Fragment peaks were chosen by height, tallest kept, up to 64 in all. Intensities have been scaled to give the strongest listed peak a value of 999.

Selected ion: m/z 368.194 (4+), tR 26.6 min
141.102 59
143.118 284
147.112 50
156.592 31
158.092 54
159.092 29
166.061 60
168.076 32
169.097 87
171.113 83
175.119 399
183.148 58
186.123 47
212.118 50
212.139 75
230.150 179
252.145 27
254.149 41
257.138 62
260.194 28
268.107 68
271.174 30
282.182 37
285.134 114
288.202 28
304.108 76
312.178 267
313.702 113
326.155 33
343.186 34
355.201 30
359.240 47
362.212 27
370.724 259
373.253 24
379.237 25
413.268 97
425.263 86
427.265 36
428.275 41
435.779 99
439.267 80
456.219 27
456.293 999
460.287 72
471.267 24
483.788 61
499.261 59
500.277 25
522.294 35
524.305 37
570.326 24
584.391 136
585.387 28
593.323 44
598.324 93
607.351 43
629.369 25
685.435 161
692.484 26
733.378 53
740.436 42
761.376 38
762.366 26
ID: FHWRPTGYIHR [0.99]
Mods: none | Monoisotopic mass: 1468.7476 Da | Bond coverage: 5 of 10 | Protein match: Histidine-rich glycoprotein (Fragments) (HRG, P33433) | Position in protein: 321-331 | Taxon: Bos taurus
Peaks accounted for: y1 at 175.12; y2 at 312.18; b2 at 285.13; y3 at 425.26; a2 at 257.14; y1-NH3 at 158.09; y9++ at 593.32; y2++ at 156.59; imm(W) at 159.09; y8++ at 500.28

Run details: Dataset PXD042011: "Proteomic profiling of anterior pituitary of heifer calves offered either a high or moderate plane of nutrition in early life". organism=Bos taurus. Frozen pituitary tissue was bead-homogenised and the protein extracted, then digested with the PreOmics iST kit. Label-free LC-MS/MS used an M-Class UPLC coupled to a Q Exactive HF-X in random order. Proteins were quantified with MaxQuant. The sample: material: anterior pituitary; time: 21 weeks of age. Digestion was done with trypsin. Fragmentation = HCD.